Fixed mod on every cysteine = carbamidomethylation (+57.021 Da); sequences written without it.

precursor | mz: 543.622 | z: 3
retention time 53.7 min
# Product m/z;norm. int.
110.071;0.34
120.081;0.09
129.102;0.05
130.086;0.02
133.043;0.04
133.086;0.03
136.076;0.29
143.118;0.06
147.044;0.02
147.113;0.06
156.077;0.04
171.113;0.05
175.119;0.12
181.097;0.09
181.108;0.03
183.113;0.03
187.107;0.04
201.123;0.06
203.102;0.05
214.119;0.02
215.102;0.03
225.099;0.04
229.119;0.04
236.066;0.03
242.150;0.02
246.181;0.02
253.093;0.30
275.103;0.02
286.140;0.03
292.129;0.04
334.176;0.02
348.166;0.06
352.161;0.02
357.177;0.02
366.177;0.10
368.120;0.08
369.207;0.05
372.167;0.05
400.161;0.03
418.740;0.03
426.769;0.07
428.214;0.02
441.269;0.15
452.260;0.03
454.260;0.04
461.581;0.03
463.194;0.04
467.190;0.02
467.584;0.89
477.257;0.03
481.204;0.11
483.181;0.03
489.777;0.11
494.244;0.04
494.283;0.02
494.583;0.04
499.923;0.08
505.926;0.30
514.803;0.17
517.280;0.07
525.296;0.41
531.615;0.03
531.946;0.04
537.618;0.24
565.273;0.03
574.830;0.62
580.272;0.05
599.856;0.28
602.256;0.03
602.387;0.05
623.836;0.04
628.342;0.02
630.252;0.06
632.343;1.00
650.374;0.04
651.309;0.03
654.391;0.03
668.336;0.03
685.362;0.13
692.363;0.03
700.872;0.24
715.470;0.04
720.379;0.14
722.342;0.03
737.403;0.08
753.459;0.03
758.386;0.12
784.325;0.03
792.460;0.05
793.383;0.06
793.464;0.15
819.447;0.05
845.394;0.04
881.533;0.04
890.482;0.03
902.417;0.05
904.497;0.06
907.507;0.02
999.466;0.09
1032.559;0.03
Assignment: LDHDVAAAVSGVYRR
Confidence: 0.99
Also possible: nothing close
Formula: C70H113N23O22 | Theoretical neutral mass: 1627.8431 Da | Explained intensity: 70% | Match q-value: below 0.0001 | Protein's organism: Mus musculus | Observed mass: 1627.844 Da | Order taken from the database: G11-V12, Y13-R14
Peak annotations: 110.071 [imm(H)]; 136.076 [imm(Y)]; 143.118 [internal VA-CO]; 171.113 [internal VA]; 175.119 [y1]; 187.107 [internal VS]; 201.123 [a2]; 214.119 [internal AAA]; 215.102 [internal DV]; 225.099 [internal DH-CO]; 229.119 [b2]; 242.150 [internal VAA]; 253.093 [internal DH]; 286.140 [internal DVA]; 348.166 [b3-H2O]; 352.161 [internal HDV]; 357.177 [internal DVAA]; 366.177 [b3]; 368.120 [internal DHD]; 369.207 [y6++]; 418.740 [y7++]; 454.260 [y8++]; 463.194 [b4-H2O]; 467.190 [internal DHDV]; 467.584 [y13+++]; 477.257 [y3-NH3]; 481.204 [b4]; 489.777 [y9++]; 494.283 [y3]; 505.926 [y14+++]; 525.296 [y10++]; 537.618 [parent-H2O+++]; 574.830 [y11++]; 580.272 [b5]; 623.836 [y12-NH3++]; 632.343 [y12++]; 650.374 [y5]; 651.309 [b6]; 692.363 [y13-NH3++]; 700.872 [y13++]; 720.379 [y6-NH3]; 722.342 [b7]; 737.403 [y6]; 758.386 [y14++]; 793.383 [b8]; 819.447 [y7-NH3]; 890.482 [y8-NH3]; 907.507 [y8]; 1032.559 [y10-NH3]
Looks chimeric with: TEDHFPGCGDRPQL/3 at m/z 543.58, with 483.181 [b4]; 628.342 [y5]; 630.252 [b5]; 685.362 [y6]; 784.325 [b7]; 845.394 [y7]; 902.417 [y8]; 999.466 [y9]

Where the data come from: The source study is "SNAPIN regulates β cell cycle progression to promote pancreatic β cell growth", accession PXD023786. In terms of species, the sample is from Mus musculus. Sample details: strain: Min6; material: pancreatic beta cell line cells; treatment: anti-Flag pull-down; extract: Flag immunoprecipitation eluate. The digestion used trypsin. Instrument and fragmentation method: Orbitrap Fusion Lumos, HCD.